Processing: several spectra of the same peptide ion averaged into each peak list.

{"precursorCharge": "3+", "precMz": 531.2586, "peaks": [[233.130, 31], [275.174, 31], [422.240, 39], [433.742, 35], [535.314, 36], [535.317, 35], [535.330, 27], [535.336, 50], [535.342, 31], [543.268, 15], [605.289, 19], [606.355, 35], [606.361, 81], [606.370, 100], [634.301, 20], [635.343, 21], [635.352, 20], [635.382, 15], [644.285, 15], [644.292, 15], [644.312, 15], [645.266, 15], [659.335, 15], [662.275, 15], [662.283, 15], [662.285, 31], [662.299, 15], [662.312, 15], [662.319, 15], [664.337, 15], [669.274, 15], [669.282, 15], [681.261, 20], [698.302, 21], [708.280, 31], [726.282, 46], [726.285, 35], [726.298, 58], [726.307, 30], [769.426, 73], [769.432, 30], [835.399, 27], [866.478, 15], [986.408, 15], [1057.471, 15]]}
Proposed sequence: M[Oxidation]FYGPGGPYALFAGK (confidence 99%)
Molecular formula: C77H106N16O19S | Calculated mass: 1590.7541 Da | Share of listed intensity explained: 36% | Order not fixed by the main ion series: M1-G6, A13-K15
Explained peaks: y6 606.361; y7 769.426; b7 726.298; y4 422.240; y8^2+ 433.742; y3 275.174; b7-H2O 708.280; y5 535.330; a7 698.302; b7-CH4SO 662.299; b9 986.408; b6 669.274; y8 866.478

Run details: The origin of the sample is Zea mays. The fragments were produced by CID.